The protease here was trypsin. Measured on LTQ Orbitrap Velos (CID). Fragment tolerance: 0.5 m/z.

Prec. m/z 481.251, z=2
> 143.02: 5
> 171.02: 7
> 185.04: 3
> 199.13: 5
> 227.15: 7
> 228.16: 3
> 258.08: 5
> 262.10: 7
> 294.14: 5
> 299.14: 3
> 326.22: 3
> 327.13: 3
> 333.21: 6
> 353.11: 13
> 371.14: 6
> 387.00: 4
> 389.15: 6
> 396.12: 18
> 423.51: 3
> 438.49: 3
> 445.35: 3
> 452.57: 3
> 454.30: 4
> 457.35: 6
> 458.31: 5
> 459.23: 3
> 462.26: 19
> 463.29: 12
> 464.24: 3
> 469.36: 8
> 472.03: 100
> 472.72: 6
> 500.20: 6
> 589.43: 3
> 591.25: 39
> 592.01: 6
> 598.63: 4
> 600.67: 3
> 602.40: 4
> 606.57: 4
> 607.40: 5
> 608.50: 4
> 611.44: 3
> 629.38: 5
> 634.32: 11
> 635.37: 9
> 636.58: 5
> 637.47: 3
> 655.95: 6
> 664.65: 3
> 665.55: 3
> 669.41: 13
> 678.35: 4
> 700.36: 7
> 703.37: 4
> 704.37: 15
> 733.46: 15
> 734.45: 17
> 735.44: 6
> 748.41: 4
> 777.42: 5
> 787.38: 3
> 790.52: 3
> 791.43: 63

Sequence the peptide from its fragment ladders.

With a charge of 2+, the precursor at m/z 481.251 amounts to 960.487 Da as a neutral molecule.

y-ion ladder, read starting at the C-terminus, from H2O plus a proton (19.018):
y2 262.10: +243.08 = a gap (could be D + K/Q, or E + N, or G + W, or R + S, in either order)
y3 333.21: +71.11 = A
y4 462.26: +129.05 = E
y5 591.25: +128.99 = E
y6 704.37: +113.12 = L/I
y7 791.43: +87.06 = S
The gap from the last y ion to the whole peptide (MH+) is 170.06, which corresponds to a gap (could be A + V, or G + L/I, in either order)

b-ion series, N-terminus onward, starting at 1.007 (a proton):
b2 171.02: +170.01 = a gap (could be A + V, or G + L/I, in either order)
b3 258.08: +87.06 = S
b4 371.14: +113.06 = L/I
b5 500.20: +129.06 = E
b6 629.38: +129.18 = E
b7 700.36: +70.98 = A
b8 787.38: +87.02 = S
Step from the last b ion to MH+ less water: 156.10 = R

Result: <gap 170.01>SLEEASR, incomplete where a mass is shown. Any L could be I.

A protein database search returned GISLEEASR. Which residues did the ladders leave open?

170.01 Da is GI, whose residues add up to 170.106.
Peptide mass: 960.488 Da (calculated).

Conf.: confident, 99%
Fragment ions:
| m/z | ion |
|---|---|
| 472.03 | p-H2O^2+ |
| 791.43 | y7 |
| 591.25 | y5 |
| 462.26 | y4 |
| 396.12 | y7^2+ |
| 704.37 | y6 |
| 353.11 | y6^2+ or b4-H2O |
| 171.02 | b2 |
| 700.36 | b7 |
| 262.10 | y2 |
| 500.20 | b5 |
| 333.21 | y3 |
| 371.14 | b4 |
| 629.38 | b6 |
| 258.08 | b3 |
| 143.02 | a2 |
| 787.38 | b8 |